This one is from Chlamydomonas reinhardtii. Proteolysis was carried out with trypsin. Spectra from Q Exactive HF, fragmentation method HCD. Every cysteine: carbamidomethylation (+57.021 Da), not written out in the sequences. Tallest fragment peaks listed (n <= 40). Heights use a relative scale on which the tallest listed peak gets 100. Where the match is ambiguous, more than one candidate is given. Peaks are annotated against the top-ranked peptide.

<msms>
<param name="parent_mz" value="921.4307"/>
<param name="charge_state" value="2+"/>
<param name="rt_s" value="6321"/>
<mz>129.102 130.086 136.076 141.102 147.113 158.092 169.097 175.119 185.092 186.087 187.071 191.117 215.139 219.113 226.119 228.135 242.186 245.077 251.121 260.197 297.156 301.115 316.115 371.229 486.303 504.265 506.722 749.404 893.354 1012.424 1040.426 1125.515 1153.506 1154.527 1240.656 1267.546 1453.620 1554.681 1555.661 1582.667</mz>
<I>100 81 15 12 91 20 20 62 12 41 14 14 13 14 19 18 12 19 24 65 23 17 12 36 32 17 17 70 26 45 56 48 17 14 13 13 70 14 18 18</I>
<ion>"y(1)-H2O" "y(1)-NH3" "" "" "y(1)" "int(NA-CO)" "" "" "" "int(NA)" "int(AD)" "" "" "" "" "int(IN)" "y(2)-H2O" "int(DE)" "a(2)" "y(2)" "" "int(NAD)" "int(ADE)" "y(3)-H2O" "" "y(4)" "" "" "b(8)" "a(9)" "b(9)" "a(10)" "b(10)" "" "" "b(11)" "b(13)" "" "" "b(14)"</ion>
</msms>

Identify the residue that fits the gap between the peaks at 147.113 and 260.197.
The two peaks differ by 113.084; this matches leucine or isoleucine (L/I), residue mass 113.084.

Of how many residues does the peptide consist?
16 residues in total.

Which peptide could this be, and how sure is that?
* MFDRDGNGFINADELK - 0.99

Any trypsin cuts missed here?
Yes, 1: after R4.

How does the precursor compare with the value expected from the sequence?
The mass error is +3.0 ppm, as the calculated m/z is 921.4280.